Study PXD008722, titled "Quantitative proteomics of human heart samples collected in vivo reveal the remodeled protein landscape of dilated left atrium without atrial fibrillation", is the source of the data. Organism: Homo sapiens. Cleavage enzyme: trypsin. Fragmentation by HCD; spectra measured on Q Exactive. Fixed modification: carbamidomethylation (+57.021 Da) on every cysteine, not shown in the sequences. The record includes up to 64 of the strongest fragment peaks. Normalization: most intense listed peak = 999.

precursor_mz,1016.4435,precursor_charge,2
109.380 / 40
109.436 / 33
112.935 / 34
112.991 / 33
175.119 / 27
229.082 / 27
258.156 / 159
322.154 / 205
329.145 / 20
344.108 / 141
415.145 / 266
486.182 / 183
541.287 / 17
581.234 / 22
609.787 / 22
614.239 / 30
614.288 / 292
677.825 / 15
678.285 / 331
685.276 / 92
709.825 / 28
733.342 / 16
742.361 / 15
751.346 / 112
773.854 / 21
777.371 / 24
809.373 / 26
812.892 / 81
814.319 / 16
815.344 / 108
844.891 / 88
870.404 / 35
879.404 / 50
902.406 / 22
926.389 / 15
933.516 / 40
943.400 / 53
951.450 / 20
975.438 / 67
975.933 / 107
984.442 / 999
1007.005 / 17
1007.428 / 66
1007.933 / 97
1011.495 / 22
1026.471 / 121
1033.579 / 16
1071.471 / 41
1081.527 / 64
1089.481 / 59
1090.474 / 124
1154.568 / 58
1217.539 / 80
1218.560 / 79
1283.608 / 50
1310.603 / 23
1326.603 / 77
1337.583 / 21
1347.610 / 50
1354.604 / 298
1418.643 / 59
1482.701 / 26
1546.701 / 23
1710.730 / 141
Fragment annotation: 175.12 = y_1 | 322.15 = y_2 | 581.23 = y_5 | 678.29 = y_6 | 815.34 = y_7 | 943.40 = y_8 | 1090.47 = y_9 | 1218.56 = y_10 | 609.79 = y_10^2 | 1347.61 = y_11 | 1418.64 = y_12 | 709.83 = y_12^2 | 1546.70 = y_13 | 773.85 = y_13^2 | 809.37 = y_14^2 | 844.89 = y_15^2 | 902.41 = y_16^2 | 229.08 = b_2 | 344.11 = b_3 | 415.15 = b_4 | 486.18 = b_5 | 614.24 = b_6 | 685.28 = b_7 | 814.32 = b_8 | 1089.48 = b_10 | 1217.54 = b_11 | 1354.60 = b_12 | 1710.73 = b_16 | 258.16 = y_2-64 | 614.29 = y_6-64 | 751.35 = y_7-64 | 879.40 = y_8-64 | 1026.47 = y_9-64 | 1154.57 = y_10-64 | 1283.61 = y_11-64 | 677.83 = y_12-64^2 | 1482.70 = y_13-64 | 777.37 = y_14-64^2 | 812.89 = y_15-64^2 | 870.40 = y_16-64^2 | 1071.47 = b_10-18 | 1337.58 = b_12-17 | 1326.60 = a_12 | 984.44 = p-64^2 | 1007.43 = p-18^2 | 1007.93 = p-17^2 | 329.15 = internal-QAE | 541.29 = internal-KFQH
Candidate peptides:
1. (+42.01)-GEDAAQAEKFQHPGSDM(+15.99)R (0.99)
Chemical formula: C83H126N26O32S | Monoisotopic mass: 2030.8752 Da | Explained intensity: 90% | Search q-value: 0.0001 | Stretches of unproven order: G1-E2, G14-D16